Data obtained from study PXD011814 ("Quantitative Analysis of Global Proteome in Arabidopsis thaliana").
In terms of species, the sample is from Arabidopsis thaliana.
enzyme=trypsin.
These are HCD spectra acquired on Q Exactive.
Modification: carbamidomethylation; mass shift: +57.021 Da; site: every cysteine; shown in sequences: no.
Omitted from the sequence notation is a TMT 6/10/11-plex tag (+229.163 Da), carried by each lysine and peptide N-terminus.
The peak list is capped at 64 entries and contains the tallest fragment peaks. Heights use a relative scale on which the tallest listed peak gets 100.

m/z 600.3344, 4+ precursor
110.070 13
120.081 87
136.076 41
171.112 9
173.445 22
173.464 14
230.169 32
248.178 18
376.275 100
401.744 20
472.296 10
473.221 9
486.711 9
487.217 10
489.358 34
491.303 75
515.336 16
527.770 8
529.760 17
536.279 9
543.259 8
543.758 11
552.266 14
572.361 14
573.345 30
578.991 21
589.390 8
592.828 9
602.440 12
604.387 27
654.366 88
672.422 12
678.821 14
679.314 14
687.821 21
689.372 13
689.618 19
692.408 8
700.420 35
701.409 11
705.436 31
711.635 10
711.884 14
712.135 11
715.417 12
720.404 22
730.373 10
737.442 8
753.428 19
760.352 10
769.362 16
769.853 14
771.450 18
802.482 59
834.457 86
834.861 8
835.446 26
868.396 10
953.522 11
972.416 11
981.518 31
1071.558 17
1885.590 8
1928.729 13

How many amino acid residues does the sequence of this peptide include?
19 residues in total.

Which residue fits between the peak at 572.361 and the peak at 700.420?
The gap equals 128.059 and corresponds to glutamine (Q), which has a residue mass of 128.059.

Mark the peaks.
376.275 y1 | 491.303 y2 | 654.366 y3 | 753.428 y4 | 515.336 b3 | 572.361 b4 | 700.420 b5 | 771.450 b6 | 1071.558 b9 | 672.422 a5 | 120.081 F immonium | 136.076 Y immonium | 230.169 tag ion

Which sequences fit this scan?
VSVGQAQDGIGAVSFVYDK
Chance of being right: 90%
Other candidates: n/a